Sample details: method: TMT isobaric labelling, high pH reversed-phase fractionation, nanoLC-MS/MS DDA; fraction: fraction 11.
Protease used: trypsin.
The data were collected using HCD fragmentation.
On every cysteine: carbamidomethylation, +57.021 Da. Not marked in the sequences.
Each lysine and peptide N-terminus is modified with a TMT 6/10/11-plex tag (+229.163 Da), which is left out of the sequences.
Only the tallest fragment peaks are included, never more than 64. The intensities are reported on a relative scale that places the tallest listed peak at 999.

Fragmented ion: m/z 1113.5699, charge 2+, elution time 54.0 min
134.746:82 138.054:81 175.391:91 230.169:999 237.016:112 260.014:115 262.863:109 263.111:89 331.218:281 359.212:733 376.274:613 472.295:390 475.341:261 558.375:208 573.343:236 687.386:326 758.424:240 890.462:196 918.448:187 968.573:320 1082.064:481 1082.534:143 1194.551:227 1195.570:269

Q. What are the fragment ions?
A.
230.169 → whole tag
359.212 → b1+
376.274 → y1+
472.295 → b2+
687.386 → b4+
968.573 → y7-CH4SO+
331.218 → a1+
475.341 → y2+
758.424 → b5+
573.343 → b3+
1194.551 → b8+
558.375 → y3-CH4SO+
890.462 → a6+
918.448 → b6+

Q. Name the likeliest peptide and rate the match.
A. EITNACFEPANQM[Oxidation]VK
How sure: 95%

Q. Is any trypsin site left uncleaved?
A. None.

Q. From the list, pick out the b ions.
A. b1, b2, b3, b4, b5, b6 and b8.

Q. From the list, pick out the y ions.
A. y1 and y2.

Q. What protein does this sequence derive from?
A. Tubulin alpha-1A chain (TUBA1A, Q71U36, Homo sapiens), residues 290 to 304; the same sequence is also encoded elsewhere (other genes: 7).